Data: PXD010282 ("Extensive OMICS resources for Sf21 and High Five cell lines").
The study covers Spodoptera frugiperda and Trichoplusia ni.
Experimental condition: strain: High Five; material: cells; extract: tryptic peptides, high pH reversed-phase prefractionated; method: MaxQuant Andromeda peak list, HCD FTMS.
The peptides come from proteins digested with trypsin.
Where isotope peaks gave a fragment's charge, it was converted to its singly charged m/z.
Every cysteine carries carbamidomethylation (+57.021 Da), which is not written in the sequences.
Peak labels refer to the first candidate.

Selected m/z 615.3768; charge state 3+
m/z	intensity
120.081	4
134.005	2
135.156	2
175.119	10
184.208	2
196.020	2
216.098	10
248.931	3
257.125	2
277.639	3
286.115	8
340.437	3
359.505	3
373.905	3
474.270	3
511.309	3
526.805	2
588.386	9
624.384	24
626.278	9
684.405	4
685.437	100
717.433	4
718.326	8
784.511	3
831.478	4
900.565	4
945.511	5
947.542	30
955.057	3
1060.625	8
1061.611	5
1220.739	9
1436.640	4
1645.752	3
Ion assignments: 175.119 [y1 +R], 588.386 [y5], 685.437 [y6 +P], 784.511 [y7 +V], 1220.739 [y11], 511.309 [b4], 624.384 [b5 +L], 947.542 [b8 +PPE], 474.270 [b8^2+], 1060.625 [b9 +I], 120.081 [imm. F]
Shortlist: {"IFLHLPPEIVPATLKR": "90%"}
Modifications: none | Molecular formula: C89H146N22O20 | Calculated monoisotopic mass: 1843.1084 Da | Mass error: +0.1 ppm | Intensity explained: 68% | Backbone bonds with an ion: 7 of 15 | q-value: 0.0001 | Order not fixed by the main ion series: I1-H4, P6-E8, A12-K15